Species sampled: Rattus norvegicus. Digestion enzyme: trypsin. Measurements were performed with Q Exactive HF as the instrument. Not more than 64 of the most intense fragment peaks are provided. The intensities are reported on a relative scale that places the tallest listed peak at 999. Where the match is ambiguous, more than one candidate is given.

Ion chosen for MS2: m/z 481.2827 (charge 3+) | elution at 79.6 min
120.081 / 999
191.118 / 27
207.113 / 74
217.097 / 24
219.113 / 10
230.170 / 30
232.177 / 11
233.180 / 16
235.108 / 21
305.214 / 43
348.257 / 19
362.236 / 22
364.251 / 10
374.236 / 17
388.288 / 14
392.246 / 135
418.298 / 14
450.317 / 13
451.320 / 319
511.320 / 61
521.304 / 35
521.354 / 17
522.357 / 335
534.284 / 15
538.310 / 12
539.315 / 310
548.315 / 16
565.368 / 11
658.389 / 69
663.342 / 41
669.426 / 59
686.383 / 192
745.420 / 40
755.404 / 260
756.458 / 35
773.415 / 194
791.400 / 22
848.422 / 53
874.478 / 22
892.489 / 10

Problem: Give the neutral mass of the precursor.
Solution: (m/z − 1.00728) × 3 = 1440.826 Da.

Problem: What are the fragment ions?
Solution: 451.320 is y1 +K[TMTpro]; 522.357 is y2 +A; 669.426 is y3 +F; 756.458 is y4 +S; 392.246 is b1 +[TMTpro]-S; 539.315 is b2 +F; 686.383 is b3 +F; 773.415 is b4 +S; 521.304 is b2-H2O; 755.404 is b4-H2O; 364.251 is a1; 511.320 is a2; 658.389 is a3; 745.420 is a4; 191.118 is int FA-CO; 207.113 is int FS-CO; 217.097 is int FS-H2O; 219.113 is int FA; 235.108 is int FS; 120.081 is imm F; 305.214 is intact tag

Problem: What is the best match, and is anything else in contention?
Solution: [TMTpro]-SFFSFAK[TMTpro] (prob. 99%)

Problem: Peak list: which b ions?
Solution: b1, b2, b3 and b4.

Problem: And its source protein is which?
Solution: Vesicle amine transport 1-like (Vat1l, M0R3N4), residues 285 to 291.

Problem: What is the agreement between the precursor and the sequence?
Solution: From the calculated m/z, 481.2827, an error of 0.0 ppm follows.

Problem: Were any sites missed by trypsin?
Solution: Missed sites: 0.